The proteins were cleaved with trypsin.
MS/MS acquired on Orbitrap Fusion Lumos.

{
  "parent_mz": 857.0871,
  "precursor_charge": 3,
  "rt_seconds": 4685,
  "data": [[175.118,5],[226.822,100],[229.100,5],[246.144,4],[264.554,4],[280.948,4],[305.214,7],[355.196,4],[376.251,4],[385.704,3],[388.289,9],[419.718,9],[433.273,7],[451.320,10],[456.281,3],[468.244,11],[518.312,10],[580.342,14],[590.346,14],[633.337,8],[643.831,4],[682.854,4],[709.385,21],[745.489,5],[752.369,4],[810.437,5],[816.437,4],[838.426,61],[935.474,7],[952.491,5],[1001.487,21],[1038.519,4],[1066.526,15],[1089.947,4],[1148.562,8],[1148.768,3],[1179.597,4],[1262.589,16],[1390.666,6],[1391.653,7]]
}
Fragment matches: 175.12 y(1) +R, 518.31 y(4) +IMV, 633.34 y(5) +D, 385.70 y(6) 2+ +H, 1001.49 y(9) +GSS, 1148.56 y(10) +F, 1262.59 y(11) +N, 1390.67 y(12) +Q, 752.37 y(13) 2+ +L, 376.25 b(1) +(+304.21)-A, 433.27 b(2) +G, 580.34 b(3) +F, 709.39 b(4) +E, 838.43 b(5) +E, 935.47 b(6) +P, 1066.53 b(7) +M, 1179.60 b(8) +L, 1038.52 a(7), 229.10 int. PM, 305.21 whole tag
Top candidate: (+304.21)-AGFEEPMLQNFGSSHDIMVR, 99%
Elemental formula: C106[13C]7H174N28[15N]2O34S2 | Monoisotopic mass: 2568.2426 Da | Explained intensity: 52% | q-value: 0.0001 | Measured neutral mass: 2568.239 Da